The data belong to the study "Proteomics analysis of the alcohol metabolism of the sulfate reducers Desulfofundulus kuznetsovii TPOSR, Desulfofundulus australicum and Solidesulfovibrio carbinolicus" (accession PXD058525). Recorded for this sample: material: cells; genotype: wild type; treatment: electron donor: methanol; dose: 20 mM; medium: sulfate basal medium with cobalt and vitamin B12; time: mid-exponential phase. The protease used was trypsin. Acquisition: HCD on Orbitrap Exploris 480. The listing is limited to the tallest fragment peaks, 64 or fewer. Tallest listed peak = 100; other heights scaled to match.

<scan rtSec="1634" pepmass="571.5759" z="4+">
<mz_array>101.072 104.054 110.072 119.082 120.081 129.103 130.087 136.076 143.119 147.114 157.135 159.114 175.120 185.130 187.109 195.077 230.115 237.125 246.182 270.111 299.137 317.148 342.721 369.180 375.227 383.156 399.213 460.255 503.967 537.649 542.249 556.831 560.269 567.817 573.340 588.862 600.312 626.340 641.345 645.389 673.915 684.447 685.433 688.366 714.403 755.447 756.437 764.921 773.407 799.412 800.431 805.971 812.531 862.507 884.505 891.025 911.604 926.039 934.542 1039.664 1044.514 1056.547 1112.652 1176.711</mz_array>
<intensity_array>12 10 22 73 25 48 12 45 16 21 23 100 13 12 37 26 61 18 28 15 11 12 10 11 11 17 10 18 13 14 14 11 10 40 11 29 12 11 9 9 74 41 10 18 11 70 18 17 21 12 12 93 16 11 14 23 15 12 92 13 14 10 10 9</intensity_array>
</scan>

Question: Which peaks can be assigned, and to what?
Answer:
147.114,y1+ +K
246.182,y2+ +V
375.227,y3+ +E
342.721,y6++ +PLV
812.531,y7+ +K
911.604,y8+ +V
1039.664,y9+ +Q
1176.711,y10+ +H
588.862,y10++
673.915,y12++ +GL
755.447,y13++ +Y
503.967,y13+++
805.971,y14++ +T
537.649,y14+++
862.507,y15++ +I
891.025,y16++ +G
934.542,y17++ +S
230.115,b2+ +TQ
317.148,b3+ +S
560.269,b6+ +VSG
800.431,b15++
129.103,y1-H2O+
130.087,y1-NH3+
926.039,y17-NH3++
299.137,b3-H2O+
159.114,int(SV-CO)
187.109,int(SV)
101.072,immonium Q
110.072,immonium H
136.076,immonium Y

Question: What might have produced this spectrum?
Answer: TQSVSGITYGLHQVKPLVEVK - 0.99

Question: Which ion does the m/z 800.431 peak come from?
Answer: You are looking at b15++ at m/z 800.431, which corresponds to the first 15 residues (TQSVSGITYGLHQVK), charge 2+.